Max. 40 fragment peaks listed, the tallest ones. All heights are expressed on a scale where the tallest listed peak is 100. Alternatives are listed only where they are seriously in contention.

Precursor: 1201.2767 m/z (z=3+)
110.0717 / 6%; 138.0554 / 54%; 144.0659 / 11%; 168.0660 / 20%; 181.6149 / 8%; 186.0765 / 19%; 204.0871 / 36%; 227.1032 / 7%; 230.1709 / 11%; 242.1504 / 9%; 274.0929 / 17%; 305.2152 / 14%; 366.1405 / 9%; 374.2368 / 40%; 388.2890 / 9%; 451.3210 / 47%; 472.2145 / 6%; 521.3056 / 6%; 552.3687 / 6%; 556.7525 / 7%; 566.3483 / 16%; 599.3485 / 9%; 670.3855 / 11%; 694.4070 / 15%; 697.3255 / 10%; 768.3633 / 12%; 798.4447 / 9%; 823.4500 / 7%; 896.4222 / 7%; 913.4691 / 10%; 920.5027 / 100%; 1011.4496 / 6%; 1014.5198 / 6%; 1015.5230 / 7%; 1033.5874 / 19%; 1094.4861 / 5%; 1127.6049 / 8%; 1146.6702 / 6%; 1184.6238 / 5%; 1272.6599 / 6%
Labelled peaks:
y1 +K[TMTpro] 451.3210
y2 +D 566.3483
y3 +Q 694.4070
y4 +E 823.4500
y5 +P 920.5027
y6 +L 1033.5874
y7 +L 1146.6702
b1 +[TMTpro]-S[Phospho] 472.2145
b3 +PQ 697.3255
b4 +A 768.3633
b5 +Q 896.4222
b6 +D 1011.4496
b3-H3PO4 599.3485
b4-H3PO4 670.3855
b5-H3PO4 798.4447
b6-H3PO4 913.4691
b7-H3PO4 1014.5198
b7-H2O 1094.4861
b8-H3PO4 1127.6049
b9-H3PO4 1184.6238
internal PE 227.1032
internal IQ 242.1504
tag ion 305.2152
b7-H3PO4 M+1 1015.5230
First choice: [TMTpro]-S[Phospho]PQAQDTLGSLAGGQTGC[Carbamidomethyl]TIQLLPEQDK[TMTpro], probability 99%
Modified residues: a TMTpro tag on the N-terminus, phosphorylation on S1, carbamidomethylation on C18 and a TMTpro tag on K28
Elemental formula: C137[13C]14H252N37[15N]4O55PS
Precursor mass error: +2.5 ppm
Share of listed intensity explained: 57%
Bond coverage: 12 of 27
Protein: Microtubule-associated protein 1A (Map1a, Q9QYR6)

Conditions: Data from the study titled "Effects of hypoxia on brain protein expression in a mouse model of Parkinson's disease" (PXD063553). The sample derives from Mus musculus. The study tests whether chronic continuous hypoxia (11% oxygen) prevents neurodegeneration in a mouse Parkinson's disease model made by intrastriatal injection of alpha-synuclein preformed fibrils, with alpha-synuclein monomer as the control. Substantia nigra proteomes and phosphoproteomes from four groups (monomer or fibril injection, each under normoxia or hypoxia) were quantified by TMTpro multiplexing. Recorded for this sample: strain: C57BL/6J; material: substantia nigra; extract: phosphopeptide enrichment (Fe-NTA); method: TMTpro multiplex, Orbitrap LC-MS/MS; mixed conditions: alpha-synuclein monomer or preformed fibril injection, normoxia (21% oxygen) or hypoxia (11% oxygen). The proteins had been digested by trypsin. The experiment used HCD for fragmentation.